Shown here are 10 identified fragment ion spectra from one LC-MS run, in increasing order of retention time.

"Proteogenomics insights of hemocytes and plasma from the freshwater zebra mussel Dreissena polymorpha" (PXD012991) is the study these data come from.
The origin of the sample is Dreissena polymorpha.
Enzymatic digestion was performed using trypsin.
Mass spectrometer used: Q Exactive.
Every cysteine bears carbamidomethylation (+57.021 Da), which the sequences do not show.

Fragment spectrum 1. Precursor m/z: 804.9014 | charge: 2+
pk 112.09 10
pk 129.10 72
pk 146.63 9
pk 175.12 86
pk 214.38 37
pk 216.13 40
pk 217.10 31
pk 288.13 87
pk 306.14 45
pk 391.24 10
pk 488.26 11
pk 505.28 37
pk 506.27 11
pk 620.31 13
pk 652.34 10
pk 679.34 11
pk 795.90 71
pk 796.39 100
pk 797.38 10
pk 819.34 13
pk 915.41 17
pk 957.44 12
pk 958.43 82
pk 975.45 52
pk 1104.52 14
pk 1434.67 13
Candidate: FSALSKPEEDSSRR (90%)
Calculated mass: 1607.7903 Da; Precursor mass error: -1.3 ppm
Matched peaks: 796.39 = precursor-NH3²⁺; 288.13 = b3-H2O; 175.12 = y1; 958.43 = y8-NH3; 795.90 = precursor-H2O²⁺; 975.45 = y8; 306.14 = b3; 216.13 = int(SK); 505.28 = y4; 217.10 = b2-H2O; 1104.52 = b10; 1434.67 = b13; 620.31 = y5; 957.44 = y8-H2O; 679.34 = y12-NH3²⁺; 506.27 = b5; 652.34 = y11²⁺; 112.09 = immonium R-NH3

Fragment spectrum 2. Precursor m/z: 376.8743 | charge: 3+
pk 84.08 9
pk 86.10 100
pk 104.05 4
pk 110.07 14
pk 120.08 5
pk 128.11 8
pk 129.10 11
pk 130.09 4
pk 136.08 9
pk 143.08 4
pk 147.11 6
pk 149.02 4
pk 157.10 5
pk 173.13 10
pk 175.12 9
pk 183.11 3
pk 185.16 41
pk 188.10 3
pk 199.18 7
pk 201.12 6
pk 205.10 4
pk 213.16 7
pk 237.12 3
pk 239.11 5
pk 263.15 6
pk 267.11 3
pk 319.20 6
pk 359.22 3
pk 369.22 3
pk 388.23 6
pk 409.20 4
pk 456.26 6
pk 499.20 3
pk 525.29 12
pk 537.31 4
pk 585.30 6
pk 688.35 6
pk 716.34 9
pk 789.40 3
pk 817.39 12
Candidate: VIVTMEHTAK (99%)
Calculated mass: 1127.6009 Da; Precursor mass error: +0.2 ppm
Matched peaks: 86.10 = immonium L/I; 185.16 = a2; 110.07 = immonium H; 817.39 = y7; 129.10 = y1-H2O; 84.08 = immonium K-NH3; 716.34 = y6; 213.16 = b2; 147.11 = y1; 201.12 = y2-NH3; 585.30 = y5; 319.20 = y3; 456.26 = y4; 239.11 = int(HT); 104.05 = immonium M; 130.09 = y1-NH3; 409.20 = y7²⁺; 267.11 = int(EH); 499.20 = int(TMEH)

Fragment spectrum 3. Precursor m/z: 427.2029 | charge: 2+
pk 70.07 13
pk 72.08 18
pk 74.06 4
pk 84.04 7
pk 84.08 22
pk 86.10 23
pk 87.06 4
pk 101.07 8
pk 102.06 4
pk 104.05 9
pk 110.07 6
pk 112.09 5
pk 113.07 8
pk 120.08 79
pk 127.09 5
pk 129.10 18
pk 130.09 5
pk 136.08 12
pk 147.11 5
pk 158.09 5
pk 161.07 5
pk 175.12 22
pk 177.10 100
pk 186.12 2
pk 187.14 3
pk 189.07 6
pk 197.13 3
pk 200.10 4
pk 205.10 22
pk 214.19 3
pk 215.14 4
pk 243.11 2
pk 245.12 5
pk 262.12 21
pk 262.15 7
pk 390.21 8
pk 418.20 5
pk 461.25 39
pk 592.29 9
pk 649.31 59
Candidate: GFGMAQSR (99%)
Calculated mass: 852.3912 Da; Precursor mass error: +0.0 ppm
Matched peaks: 177.10 = a2; 120.08 = immonium F; 649.31 = y6; 461.25 = y4; 205.10 = b2; 175.12 = y1; 262.12 = b3; 104.05 = immonium M; 592.29 = y5; 390.21 = y3; 101.07 = immonium Q; 262.15 = y2; 84.04 = immonium Q-NH3; 189.07 = int(GM); 158.09 = y1-NH3; 112.09 = immonium R-NH3; 161.07 = int(GM-CO); 245.12 = y2-NH3; 418.20 = precursor-H2O²⁺; 200.10 = int(AQ)

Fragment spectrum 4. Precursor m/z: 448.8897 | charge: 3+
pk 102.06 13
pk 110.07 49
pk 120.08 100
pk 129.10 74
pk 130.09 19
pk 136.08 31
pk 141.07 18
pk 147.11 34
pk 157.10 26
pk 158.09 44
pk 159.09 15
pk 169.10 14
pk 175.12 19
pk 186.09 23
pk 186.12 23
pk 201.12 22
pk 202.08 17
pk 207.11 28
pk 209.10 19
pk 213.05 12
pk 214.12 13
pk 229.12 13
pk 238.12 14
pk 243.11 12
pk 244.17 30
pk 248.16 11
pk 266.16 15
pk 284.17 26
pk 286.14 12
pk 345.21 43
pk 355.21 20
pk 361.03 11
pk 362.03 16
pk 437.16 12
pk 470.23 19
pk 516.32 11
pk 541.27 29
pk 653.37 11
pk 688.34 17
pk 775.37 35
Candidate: NAGVEVSFADAHK (99%)
Calculated mass: 1343.6470 Da; Precursor mass error: +0.2 ppm
Matched peaks: 120.08 = immonium F; 129.10 = y1-H2O; 110.07 = immonium H; 158.09 = a2; 775.37 = y7; 147.11 = y1; 541.27 = y5; 157.10 = int(GV); 284.17 = y2; 186.09 = b2; 201.12 = int(VE-CO); 355.21 = y3; 470.23 = y4; 130.09 = y1-NH3; 209.10 = int(AH); 688.34 = y6; 266.16 = y2-H2O; 102.06 = immonium E; 229.12 = int(VE); 286.14 = int(GVE); 243.11 = b3

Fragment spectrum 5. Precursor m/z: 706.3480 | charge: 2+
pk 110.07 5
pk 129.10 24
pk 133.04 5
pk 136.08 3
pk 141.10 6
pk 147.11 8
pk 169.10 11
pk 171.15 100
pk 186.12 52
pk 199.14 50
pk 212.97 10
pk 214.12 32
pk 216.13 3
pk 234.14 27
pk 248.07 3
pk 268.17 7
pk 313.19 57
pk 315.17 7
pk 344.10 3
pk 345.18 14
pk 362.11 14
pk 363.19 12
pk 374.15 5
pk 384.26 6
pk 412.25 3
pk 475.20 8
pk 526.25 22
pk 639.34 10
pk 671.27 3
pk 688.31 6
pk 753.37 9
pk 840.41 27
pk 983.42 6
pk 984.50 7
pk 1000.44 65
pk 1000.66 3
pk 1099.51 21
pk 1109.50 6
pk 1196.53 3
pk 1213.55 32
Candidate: VVNVCSNLYESK (99%)
Calculated mass: 1410.6813 Da; Precursor mass error: +0.1 ppm
Matched peaks: 171.15 = a2; 1000.44 = y8; 313.19 = b3; 186.12 = int(VN-CO); 199.14 = b2; 214.12 = int(VN); 1213.55 = y10; 234.14 = y2; 840.41 = y7; 129.10 = y1-H2O; 526.25 = y4; 1099.51 = y9; 362.11 = int(CSN); 345.18 = y3-H2O; 363.19 = y3; 639.34 = y5; 753.37 = y6; 475.20 = int(CSNL); 147.11 = y1; 315.17 = int(SNL); 384.26 = a4; 133.04 = immonium C(cam); 374.15 = int(NVC); 1196.53 = y10-NH3; 248.07 = int(CS); 136.08 = immonium Y; 216.13 = y2-H2O; 412.25 = b4; 344.10 = int(CSN-H2O)

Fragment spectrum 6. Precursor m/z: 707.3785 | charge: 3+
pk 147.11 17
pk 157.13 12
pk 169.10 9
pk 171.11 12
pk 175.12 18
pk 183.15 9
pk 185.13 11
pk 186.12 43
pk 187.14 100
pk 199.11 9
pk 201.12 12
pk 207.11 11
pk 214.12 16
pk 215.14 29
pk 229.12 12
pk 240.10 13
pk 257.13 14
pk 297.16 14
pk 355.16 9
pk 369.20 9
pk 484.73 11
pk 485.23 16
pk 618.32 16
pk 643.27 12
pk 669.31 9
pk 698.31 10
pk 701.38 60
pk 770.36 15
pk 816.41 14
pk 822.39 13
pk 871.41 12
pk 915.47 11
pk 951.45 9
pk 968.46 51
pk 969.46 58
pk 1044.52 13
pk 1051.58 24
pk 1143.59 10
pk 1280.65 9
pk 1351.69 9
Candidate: NVTIIDIANDPVSSKDYKK (90%)
Calculated mass: 2119.1161 Da; Precursor mass error: -1.1 ppm
Matched peaks: 186.12 = a2; 1051.58 = y9; 147.11 = y1; 214.12 = b2; 297.16 = b3-H2O; 1351.69 = y12; 1280.65 = y11
Likely co-fragmented peptide: TLQQQTFKVEVDPEQTVK [z=3] - 215.14 = b2; 701.38 = y6; 816.41 = y7; 915.47 = y8; 1044.52 = y9; 1143.59 = y10

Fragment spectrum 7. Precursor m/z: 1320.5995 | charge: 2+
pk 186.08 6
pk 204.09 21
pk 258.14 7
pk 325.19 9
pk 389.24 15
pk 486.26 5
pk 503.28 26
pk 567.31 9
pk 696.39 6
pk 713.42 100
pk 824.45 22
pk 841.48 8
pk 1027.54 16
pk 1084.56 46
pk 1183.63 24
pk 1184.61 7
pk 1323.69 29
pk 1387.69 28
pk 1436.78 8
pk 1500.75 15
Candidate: FQNGM[+15.9949]GCNSQLGM[+15.9949]VGGEQPLNLEK (90%)
Calculated mass: 2639.1778 Da; Precursor mass error: +2.5 ppm
Matched peaks: 713.42 = y6; 1084.56 = y10; 1323.69 = y13-CH4SO; 1387.69 = y13; 503.28 = y4; 1183.63 = y11; 824.45 = y7-NH3; 1027.54 = y9; 389.24 = y3; 567.31 = int(PLNLE); 325.19 = int(PLN); 1436.78 = y14-CH4SO; 841.48 = y7; 258.14 = y2-H2O; 696.39 = y6-NH3; 486.26 = y4-NH3

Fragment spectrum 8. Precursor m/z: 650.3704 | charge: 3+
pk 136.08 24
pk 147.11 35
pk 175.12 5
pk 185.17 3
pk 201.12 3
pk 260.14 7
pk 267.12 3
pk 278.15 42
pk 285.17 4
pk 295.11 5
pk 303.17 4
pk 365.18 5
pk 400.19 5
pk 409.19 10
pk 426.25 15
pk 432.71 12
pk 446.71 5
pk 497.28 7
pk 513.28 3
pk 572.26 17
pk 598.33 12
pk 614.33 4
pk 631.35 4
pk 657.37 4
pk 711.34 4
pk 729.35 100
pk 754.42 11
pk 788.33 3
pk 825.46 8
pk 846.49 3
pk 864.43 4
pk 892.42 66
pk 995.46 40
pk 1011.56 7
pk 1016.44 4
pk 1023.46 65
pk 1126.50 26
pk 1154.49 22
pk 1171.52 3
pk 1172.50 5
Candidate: GPNAKPVISFIAGVTAPPGR (90%)
Calculated mass: 1948.0894 Da; Precursor mass error: -0.0 ppm
Matched peaks: 426.25 = y4; 598.33 = y6; 754.42 = y8; 825.46 = y9; 497.28 = y5; 1011.56 = b10; 175.12 = y1; 846.49 = b9-H2O

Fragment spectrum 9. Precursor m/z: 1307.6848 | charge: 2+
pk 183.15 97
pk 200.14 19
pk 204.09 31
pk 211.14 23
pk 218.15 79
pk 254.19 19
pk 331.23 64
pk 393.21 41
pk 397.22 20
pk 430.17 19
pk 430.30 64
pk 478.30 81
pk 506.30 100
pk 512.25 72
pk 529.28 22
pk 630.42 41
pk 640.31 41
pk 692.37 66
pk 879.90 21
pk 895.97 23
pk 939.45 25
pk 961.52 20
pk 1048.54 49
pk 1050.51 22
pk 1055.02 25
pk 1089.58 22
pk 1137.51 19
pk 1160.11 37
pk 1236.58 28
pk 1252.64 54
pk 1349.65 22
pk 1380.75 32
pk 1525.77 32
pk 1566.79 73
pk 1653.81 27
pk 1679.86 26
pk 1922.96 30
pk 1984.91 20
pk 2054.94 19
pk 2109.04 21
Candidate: [-17.0265]-QIAPIWDQLGEKYQESDSIVIAK (90%)
Calculated mass: 2613.3326 Da; Precursor mass error: +8.6 ppm
Matched peaks: 506.30 = b5; 183.15 = int(PI-CO); 478.30 = a5; 218.15 = y2; 1566.79 = y14; 512.25 = int(PIWD); 692.37 = b6; 430.30 = y4; 331.23 = y3; 1252.64 = y11; 1048.54 = b9; 640.31 = int(PIWDQ); 630.42 = y6; 393.21 = b4; 1160.11 = y20²⁺; 1380.75 = y12; 1525.77 = b13; 1922.96 = y17; 1653.81 = b14; 1679.86 = y15; 1055.02 = y18²⁺; 211.14 = int(PI); 895.97 = y16-NH3²⁺; 1089.58 = y10; 2109.04 = y18; 1984.91 = b17; 961.52 = y9; 397.22 = int(PIW); 2054.94 = b18-NH3; 200.14 = y2-H2O; 430.17 = int(WDQ)

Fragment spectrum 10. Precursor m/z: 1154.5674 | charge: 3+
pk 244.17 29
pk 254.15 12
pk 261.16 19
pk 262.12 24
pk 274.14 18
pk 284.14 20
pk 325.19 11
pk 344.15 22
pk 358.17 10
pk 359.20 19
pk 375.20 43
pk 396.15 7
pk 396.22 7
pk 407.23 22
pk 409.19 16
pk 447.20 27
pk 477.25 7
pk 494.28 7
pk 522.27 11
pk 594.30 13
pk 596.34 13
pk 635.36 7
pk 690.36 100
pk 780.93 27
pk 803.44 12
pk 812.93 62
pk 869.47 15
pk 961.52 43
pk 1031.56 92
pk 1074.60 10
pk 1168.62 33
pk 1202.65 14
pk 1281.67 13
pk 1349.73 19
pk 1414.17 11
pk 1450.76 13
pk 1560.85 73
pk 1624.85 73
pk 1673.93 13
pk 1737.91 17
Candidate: LFNFLSETDDNEDAIIPVM[+15.9949]LHPEEAALVFR (90%)
Calculated mass: 3460.6861 Da; Precursor mass error: -1.6 ppm
Matched peaks: 1031.56 = y9; 1560.85 = y14-CH4SO; 1624.85 = y14; 812.93 = y14²⁺; 961.52 = y17²⁺; 375.20 = b3; 1168.62 = y10; 780.93 = y14-CH4SO²⁺; 262.12 = int(FN); 261.16 = b2; 1737.91 = y15; 409.19 = int(FNF); 869.47 = y15²⁺; 1673.93 = y15-CH4SO; 594.30 = int(PVM[+15.9949]LH); 522.27 = b4; 1414.17 = y25²⁺; 358.17 = b3-NH3; 477.25 = int(LHPE); 635.36 = b5; 494.28 = a4